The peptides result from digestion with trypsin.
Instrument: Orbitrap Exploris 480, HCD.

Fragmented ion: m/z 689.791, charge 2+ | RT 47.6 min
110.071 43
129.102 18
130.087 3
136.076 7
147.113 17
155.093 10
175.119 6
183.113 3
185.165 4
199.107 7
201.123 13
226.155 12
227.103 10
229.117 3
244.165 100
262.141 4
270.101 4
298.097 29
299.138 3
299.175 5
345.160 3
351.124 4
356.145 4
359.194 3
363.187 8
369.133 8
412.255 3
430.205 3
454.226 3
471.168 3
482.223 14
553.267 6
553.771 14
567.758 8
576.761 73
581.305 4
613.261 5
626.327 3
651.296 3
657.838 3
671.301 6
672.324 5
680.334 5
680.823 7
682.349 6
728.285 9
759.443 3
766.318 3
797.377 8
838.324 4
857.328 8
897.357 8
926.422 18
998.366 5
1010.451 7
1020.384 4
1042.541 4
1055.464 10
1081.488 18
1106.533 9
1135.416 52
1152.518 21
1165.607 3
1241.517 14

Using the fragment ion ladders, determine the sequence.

Precursor at m/z 689.791 and 2+, hence neutral mass 1377.567 Da.

Series: y; read from: C-terminus; start: water plus a proton (19.018):
y1 147.113: +128.095 = K
y2 244.165: +97.052 = P
y3 359.194: +115.029 = D
y5 651.296: +292.102 = a gap that could be E + Y
y6 766.318: +115.022 = D
y7 897.357: +131.039 = M
y8 1010.451: +113.094 = L/I
y9 1081.488: +71.037 = A
y10 1241.517: +160.029 = C(+57.02)
Remainder from the last y ion to MH+: 137.06 = H

The b series is read from the N-terminus and starts from a proton (1.007):
b2 298.097: +297.090 = a gap that could be C(+57.02) + H
b3 369.133: +71.036 = A
b4 482.223: +113.090 = L/I
b5 613.261: +131.038 = M
b6 728.285: +115.024 = D
b7 857.328: +129.043 = E
b8 1020.384: +163.056 = Y
b9 1135.416: +115.032 = D
Last b ion to MH+ minus water: 225.15 = a gap that could be K + P

The match is HC(cam)AIMDEYDPK (calculated mass 1377.569 Da). The steps do not tell L from I, so the letters chosen there are not shown by the ladders.

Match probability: 0.99
Peak labels: y2 = 244.165 | b9 = 1135.416 | imm H = 110.071 | b2 = 298.097 | y1-H2O = 129.102 | y9 = 1081.488 | y1 = 147.113 | b4 = 482.223 | y10 = 1241.517 | y2-H2O = 226.155 | b6 = 728.285 | b7 = 857.328 | y7 = 897.357 | b3 = 369.133 | imm Y = 136.076 | y8 = 1010.451 | b5 = 613.261 | b8 = 1020.384 | b3-H2O = 351.124 | a2 = 270.101 | int. C(cam)AI = 345.160 | y3 = 359.194 | a4 = 454.226 | y1-NH3 = 130.087 | y6 = 766.318 | y5 = 651.296